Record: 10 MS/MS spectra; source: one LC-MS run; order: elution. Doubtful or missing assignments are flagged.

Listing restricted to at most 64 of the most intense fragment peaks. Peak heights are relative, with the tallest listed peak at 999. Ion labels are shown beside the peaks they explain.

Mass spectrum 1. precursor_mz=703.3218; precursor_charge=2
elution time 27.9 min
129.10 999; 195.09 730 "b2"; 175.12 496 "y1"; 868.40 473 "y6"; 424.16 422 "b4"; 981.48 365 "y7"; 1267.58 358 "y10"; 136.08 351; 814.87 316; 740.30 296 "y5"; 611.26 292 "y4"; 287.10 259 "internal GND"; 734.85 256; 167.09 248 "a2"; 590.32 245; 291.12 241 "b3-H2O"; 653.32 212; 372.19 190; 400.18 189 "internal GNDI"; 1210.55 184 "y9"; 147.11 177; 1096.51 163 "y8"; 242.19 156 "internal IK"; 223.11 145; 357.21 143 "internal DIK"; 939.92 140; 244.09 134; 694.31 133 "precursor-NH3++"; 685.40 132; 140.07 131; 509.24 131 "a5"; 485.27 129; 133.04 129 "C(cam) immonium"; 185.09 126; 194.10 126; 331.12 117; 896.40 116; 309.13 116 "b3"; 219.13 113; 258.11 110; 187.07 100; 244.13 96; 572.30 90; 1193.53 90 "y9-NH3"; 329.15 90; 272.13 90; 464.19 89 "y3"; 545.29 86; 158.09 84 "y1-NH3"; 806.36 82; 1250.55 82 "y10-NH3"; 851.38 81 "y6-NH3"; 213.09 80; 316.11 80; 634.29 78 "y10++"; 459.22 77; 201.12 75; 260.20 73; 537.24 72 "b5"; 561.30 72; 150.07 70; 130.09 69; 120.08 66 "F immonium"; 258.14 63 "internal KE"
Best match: HGNDIKEFC(+57.02)ER selected as M+1, 99%
Organism: Treponema denticola

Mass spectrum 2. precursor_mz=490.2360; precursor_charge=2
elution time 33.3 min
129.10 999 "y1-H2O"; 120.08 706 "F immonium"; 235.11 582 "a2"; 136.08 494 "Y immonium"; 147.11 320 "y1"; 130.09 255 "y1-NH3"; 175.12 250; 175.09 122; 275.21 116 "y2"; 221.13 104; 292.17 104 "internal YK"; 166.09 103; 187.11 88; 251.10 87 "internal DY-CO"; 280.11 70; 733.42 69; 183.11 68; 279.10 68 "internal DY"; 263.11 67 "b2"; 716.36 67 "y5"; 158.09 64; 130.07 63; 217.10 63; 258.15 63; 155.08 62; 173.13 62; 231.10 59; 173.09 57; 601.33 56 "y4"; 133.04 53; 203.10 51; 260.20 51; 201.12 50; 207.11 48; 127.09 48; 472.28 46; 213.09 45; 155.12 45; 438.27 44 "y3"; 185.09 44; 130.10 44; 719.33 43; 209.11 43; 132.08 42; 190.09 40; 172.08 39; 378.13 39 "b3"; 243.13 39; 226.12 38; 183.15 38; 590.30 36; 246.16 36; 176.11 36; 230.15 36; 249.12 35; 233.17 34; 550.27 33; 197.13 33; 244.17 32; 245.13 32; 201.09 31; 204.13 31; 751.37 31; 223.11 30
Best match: DFDYYKK selected as M+1, 98%
Organism: Treponema denticola

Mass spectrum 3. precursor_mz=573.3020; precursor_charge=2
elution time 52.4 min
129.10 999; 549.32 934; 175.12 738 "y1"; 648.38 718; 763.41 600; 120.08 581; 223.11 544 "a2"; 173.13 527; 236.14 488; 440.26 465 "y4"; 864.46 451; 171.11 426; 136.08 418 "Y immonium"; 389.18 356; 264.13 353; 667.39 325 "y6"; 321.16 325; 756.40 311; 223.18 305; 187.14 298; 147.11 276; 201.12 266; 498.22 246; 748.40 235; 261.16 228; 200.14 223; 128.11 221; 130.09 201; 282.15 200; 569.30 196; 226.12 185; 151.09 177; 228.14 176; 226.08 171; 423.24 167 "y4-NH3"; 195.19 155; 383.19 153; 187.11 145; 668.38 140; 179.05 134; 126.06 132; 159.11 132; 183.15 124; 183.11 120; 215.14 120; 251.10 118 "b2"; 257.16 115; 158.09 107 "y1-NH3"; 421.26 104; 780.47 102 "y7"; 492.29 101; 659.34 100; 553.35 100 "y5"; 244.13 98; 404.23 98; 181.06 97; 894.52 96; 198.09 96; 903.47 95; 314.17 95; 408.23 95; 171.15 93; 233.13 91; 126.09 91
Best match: SYN(+0.98)INLPPAR, 80%

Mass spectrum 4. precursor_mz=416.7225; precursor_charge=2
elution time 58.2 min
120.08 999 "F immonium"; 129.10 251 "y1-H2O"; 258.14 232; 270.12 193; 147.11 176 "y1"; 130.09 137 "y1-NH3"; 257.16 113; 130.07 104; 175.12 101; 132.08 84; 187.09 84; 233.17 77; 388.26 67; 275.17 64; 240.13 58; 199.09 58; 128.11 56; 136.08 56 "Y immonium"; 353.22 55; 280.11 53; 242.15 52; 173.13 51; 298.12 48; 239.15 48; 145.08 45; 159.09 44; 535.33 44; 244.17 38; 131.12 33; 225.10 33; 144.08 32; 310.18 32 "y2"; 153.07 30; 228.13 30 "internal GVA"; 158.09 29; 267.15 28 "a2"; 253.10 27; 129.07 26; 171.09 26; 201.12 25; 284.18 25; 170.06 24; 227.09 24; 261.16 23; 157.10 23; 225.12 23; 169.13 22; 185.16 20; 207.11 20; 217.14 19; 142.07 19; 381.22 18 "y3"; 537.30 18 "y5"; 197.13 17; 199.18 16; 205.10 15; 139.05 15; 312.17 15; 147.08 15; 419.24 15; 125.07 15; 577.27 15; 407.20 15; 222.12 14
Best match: FFGVAYK selected as M+1, 40%

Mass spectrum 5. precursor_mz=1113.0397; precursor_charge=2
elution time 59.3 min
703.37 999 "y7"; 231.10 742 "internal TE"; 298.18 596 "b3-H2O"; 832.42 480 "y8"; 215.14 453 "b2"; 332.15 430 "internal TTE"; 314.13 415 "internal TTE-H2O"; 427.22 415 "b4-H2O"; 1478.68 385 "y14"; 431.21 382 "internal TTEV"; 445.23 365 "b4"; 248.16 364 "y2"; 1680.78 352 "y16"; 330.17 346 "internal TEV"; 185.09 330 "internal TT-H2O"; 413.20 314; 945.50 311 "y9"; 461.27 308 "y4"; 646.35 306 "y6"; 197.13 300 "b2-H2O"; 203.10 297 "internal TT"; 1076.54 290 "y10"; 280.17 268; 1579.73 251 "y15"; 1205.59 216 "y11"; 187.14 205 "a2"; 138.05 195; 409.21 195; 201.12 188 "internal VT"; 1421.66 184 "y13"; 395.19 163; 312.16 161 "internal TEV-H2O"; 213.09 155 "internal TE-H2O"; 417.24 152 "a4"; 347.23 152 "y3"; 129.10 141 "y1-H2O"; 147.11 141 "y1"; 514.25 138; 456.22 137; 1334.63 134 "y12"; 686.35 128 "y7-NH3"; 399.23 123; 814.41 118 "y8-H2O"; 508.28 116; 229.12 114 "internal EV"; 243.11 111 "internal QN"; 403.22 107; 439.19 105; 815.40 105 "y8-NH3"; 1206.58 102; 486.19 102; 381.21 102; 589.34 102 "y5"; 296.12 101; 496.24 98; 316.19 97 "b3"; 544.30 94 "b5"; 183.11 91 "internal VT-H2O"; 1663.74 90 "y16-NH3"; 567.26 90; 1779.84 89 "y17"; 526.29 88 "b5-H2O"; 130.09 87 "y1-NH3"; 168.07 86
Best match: ITTEVTTGSEEMLEGGQNVTK selected as M+1, 99%
Organism: Treponema denticola

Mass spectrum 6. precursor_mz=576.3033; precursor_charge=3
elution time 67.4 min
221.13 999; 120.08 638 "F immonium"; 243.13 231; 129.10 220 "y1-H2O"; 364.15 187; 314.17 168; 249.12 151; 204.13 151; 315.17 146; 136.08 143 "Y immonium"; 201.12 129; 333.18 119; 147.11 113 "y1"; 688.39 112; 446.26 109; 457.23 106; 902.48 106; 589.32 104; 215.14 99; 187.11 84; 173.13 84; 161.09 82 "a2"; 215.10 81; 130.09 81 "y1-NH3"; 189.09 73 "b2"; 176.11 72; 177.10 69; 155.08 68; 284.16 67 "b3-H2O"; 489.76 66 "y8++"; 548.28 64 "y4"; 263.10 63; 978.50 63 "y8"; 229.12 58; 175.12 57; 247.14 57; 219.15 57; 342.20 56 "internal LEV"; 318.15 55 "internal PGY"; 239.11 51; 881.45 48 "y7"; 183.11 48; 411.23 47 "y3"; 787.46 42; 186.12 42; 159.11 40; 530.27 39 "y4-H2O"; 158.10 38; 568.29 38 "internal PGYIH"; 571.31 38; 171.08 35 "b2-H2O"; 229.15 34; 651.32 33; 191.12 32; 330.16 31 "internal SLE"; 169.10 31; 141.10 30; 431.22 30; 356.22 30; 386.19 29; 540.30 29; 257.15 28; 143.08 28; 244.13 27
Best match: TSLEVFAPGYIHTYK selected as M+1, 95%
Organism: Treponema denticola

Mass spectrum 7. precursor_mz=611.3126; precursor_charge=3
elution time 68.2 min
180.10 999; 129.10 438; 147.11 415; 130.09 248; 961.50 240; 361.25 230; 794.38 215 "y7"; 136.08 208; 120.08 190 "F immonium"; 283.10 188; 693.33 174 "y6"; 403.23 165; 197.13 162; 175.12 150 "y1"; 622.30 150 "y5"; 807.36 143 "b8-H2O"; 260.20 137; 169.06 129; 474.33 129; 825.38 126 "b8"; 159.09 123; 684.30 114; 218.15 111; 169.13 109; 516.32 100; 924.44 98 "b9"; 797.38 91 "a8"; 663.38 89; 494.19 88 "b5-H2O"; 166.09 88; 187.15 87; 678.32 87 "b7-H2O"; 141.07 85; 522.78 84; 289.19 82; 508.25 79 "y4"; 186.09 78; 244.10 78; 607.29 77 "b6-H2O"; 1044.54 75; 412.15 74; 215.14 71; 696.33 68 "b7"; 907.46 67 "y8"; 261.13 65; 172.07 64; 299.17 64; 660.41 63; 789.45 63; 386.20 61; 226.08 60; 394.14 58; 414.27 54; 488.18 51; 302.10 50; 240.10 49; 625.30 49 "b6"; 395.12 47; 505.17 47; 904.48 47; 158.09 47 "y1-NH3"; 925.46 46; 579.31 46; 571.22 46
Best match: ESASHLAEVLTANGFER selected as M+1, 90%
Organism: Treponema denticola

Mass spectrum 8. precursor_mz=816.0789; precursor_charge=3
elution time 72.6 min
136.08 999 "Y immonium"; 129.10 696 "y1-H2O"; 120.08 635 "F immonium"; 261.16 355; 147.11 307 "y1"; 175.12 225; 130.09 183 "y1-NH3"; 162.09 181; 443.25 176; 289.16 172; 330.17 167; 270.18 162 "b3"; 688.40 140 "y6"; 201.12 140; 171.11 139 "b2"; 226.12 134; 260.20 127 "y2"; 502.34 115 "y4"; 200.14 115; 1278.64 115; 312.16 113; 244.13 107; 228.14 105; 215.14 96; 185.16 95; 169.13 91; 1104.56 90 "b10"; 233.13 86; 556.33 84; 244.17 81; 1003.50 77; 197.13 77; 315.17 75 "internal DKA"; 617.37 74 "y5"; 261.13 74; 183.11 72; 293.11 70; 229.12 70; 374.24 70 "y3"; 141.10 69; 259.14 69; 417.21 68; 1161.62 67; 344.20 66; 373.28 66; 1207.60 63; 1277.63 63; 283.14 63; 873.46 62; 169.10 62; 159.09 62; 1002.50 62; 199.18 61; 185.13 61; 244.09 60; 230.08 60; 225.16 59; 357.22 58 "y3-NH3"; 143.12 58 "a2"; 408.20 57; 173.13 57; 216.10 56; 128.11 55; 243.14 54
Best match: LGVIDKADYEYFDN(+0.98)LADKNIK selected as M+1, 85%
Organism: Treponema denticola

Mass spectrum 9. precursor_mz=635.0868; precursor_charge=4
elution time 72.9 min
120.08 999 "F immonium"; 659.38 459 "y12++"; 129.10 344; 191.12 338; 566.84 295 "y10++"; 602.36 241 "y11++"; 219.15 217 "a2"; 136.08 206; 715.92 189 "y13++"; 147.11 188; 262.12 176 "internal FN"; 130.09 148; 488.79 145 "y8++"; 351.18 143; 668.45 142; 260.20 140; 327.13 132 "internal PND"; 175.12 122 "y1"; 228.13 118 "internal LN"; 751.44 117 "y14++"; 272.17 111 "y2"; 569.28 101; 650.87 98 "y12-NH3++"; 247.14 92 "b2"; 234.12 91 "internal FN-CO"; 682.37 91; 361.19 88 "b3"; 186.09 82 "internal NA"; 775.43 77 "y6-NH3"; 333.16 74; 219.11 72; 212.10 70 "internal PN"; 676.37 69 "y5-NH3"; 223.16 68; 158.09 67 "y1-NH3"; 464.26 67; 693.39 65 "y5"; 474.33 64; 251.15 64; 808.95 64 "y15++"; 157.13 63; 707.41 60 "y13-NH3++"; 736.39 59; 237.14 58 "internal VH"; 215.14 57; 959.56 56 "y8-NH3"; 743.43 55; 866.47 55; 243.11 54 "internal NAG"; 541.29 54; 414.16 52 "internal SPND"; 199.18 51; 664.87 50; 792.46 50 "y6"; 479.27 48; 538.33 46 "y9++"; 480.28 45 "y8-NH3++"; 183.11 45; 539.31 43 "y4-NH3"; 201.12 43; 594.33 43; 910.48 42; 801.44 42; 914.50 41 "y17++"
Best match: VFNFNSPNDALNAGVAIVHQRPR selected as M+1, 98%
Organism: Treponema denticola

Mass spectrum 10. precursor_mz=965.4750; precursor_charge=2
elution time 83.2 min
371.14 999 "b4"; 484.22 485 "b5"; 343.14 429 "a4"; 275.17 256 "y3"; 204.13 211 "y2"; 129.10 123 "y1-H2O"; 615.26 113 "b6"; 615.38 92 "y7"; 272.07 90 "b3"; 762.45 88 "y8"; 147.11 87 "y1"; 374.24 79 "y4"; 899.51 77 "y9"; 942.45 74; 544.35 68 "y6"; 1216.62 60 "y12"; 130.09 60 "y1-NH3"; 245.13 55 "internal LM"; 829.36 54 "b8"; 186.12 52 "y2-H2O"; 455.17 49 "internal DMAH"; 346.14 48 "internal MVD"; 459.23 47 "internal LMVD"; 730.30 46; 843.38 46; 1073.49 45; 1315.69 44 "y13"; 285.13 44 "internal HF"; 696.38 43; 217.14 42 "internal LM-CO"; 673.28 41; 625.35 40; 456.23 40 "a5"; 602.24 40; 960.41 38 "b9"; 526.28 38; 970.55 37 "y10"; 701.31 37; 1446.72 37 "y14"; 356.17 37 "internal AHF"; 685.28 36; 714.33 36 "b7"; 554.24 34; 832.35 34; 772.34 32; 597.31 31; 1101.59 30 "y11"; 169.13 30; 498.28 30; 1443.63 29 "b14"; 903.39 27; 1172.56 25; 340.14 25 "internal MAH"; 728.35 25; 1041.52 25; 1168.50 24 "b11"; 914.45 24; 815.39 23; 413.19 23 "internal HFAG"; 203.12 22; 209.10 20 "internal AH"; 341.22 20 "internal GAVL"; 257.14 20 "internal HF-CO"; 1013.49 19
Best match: C(+39.99)GAVLMVDMAHFAGLVAGK, 70%

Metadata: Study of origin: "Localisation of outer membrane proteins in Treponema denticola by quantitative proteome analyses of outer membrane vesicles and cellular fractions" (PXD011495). Species: Treponema denticola ATCC 35405. Peptides were produced with trypsin as the protease. The spectra come from Q Exactive, and fragmentation was by HCD.